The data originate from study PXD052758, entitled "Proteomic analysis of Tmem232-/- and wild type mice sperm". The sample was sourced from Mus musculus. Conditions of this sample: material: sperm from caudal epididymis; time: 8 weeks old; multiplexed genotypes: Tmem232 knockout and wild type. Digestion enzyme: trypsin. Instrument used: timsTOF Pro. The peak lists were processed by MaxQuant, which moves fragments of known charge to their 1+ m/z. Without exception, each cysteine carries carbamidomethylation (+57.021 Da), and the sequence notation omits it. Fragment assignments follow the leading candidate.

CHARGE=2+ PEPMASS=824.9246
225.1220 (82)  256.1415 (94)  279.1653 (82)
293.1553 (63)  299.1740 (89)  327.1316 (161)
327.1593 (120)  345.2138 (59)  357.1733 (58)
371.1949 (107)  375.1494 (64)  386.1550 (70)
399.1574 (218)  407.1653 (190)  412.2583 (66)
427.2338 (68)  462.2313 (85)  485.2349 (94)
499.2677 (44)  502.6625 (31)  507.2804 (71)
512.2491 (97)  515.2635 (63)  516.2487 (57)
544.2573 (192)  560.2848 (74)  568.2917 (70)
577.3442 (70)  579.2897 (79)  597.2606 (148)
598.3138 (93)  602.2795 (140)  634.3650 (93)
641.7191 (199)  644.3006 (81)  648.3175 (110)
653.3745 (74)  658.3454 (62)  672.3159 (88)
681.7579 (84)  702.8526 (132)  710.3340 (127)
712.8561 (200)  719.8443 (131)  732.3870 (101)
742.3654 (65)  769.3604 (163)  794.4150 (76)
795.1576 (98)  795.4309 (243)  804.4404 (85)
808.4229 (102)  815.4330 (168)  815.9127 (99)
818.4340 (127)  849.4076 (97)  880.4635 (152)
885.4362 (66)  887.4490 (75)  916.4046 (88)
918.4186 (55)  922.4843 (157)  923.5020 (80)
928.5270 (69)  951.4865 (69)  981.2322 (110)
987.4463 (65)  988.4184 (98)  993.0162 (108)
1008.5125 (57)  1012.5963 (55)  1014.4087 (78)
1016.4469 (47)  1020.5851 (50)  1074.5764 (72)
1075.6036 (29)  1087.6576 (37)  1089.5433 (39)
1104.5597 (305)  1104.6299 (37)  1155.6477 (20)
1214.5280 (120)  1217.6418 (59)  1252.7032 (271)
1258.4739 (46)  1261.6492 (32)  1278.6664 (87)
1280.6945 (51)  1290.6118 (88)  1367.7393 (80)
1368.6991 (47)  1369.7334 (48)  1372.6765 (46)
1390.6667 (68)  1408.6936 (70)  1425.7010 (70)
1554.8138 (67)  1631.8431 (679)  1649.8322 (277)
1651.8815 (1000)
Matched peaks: y6 = 794.4150 | y7 +Q = 922.4843 | y10 +NEL = 1278.6664 | b3 +QLE = 371.1949 | b4 +N = 485.2349 | y10-NH3 = 1261.6492 | y11-NH3 = 1390.6667 | b2-NH3 = 225.1220 | b5-NH3 = 597.2606 | b6-NH3 = 710.3340 | b8-NH3 = 951.4865 | precursor-H2O²⁺ = 815.9127
Assignment: QLENELQLEEYLK
Match confidence: strong, 90%
Error: -0.6 ppm
Intensity explained: 10%
Source protein: Dystrobrevin alpha (Dtna, Q9D2N4)
Precursor neutral mass: 1647.835 Da
Order taken from the database: Q1-E3, E5-L6, L8-K13